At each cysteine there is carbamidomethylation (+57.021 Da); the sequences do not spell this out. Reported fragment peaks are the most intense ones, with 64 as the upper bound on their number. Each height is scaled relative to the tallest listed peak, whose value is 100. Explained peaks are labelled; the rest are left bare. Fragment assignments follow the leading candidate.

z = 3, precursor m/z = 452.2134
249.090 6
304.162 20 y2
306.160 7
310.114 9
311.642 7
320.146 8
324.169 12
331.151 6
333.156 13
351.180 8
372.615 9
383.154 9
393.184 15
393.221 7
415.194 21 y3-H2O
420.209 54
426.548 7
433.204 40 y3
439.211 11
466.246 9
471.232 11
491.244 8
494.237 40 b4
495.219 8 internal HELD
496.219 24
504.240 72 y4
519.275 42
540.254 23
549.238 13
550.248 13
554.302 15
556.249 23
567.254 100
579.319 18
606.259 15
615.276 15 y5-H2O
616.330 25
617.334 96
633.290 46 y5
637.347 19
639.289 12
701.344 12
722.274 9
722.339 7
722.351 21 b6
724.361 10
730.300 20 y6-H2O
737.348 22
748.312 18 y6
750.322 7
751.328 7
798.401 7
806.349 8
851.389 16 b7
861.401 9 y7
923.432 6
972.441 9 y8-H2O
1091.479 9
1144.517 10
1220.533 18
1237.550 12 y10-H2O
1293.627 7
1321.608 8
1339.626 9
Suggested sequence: VQHELDEAEER
Assignment confidence: 99%
Mods: none; Error: +1.7 ppm; Share of listed intensity explained: 31%; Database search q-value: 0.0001; Measured neutral mass: 1353.618 Da; Stretches of unproven order: V1-E4, E10-R11

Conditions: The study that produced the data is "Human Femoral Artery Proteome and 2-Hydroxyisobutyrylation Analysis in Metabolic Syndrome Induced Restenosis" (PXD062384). Origin (species): Homo sapiens. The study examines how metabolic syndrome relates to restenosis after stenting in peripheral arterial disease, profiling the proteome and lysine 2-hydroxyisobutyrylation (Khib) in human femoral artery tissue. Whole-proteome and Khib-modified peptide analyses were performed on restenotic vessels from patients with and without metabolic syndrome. Cleavage enzyme: trypsin. For these measurements the instrument was timsTOF Pro. Fragment m/z values are singly charged equivalents where a charge could be assigned, and as recorded otherwise.